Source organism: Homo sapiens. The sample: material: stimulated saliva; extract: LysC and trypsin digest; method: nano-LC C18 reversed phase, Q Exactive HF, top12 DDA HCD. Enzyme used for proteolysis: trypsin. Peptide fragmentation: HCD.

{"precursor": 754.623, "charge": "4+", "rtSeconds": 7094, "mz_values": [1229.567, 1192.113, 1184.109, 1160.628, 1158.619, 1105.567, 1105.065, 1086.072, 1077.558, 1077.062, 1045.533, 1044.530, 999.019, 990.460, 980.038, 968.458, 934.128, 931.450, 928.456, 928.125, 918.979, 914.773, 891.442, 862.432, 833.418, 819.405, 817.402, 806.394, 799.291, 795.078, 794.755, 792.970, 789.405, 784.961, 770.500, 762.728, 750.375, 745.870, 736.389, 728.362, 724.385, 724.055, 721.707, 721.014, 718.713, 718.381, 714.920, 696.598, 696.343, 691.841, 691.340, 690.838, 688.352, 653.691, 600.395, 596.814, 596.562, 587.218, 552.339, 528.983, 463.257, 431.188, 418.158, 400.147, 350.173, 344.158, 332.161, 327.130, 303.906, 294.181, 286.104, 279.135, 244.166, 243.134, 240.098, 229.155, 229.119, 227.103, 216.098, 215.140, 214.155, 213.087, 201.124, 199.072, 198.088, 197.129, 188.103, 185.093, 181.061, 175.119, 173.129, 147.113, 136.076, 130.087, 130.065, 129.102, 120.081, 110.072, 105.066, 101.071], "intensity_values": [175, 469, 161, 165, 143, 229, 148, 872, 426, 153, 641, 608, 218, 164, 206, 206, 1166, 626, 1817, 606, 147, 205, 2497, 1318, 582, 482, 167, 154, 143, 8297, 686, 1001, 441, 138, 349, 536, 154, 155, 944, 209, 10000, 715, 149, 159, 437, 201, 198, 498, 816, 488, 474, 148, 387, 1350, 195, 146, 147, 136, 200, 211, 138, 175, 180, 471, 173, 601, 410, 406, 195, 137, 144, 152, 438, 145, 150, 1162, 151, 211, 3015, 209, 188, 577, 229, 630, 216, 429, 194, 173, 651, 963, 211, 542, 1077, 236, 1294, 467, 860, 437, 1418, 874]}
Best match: SQQSSDPDPN(deam)C(cam)VDRPVEGYLAVAVVRR (prob. 99%)
Calculated mass: 3014.4516 Da
Intensity explained: 61%
Backbone bonds with an ion: 14 of 26
Organism: Homo sapiens
Order not fixed by the main ion series: S1-Q2, P9-N10, C11-D13, P15-E17, G18-L20, A21-V22, A23-R26
Peak identities: 101.071 imm. Q, 136.076 imm. Y, 175.119 y(1), 185.093 internal DP-CO, 188.103 a(2), 197.129 internal PV, 198.088 b(2)-H2O, 199.072 b(2)-NH3, 201.124 internal VE-CO, 213.087 internal DP, 216.098 b(2), 229.119 internal VE, 327.130 b(3)-NH3, 344.158 b(3), 418.158 internal QSSD, 431.188 b(4), 528.983 y(14)^3, 552.339 y(10)^2, 587.218 internal PN(deam)C(cam)VD, 600.395 y(5), 653.691 y(17)^3, 714.920 y(13)^2, 724.385 y(19)^3, 762.728 y(20)^3, 770.500 y(7), 792.970 y(14)^2, 795.078 y(21)^3, 833.418 y(22)^3, 862.432 y(23)^3, 891.442 y(24)^3, 934.128 y(25)^3, 980.038 y(17)^2, 1077.062 y(19)-H2O^2, 1077.558 y(19)-NH3^2, 1086.072 y(19)^2, 1192.113 y(21)^2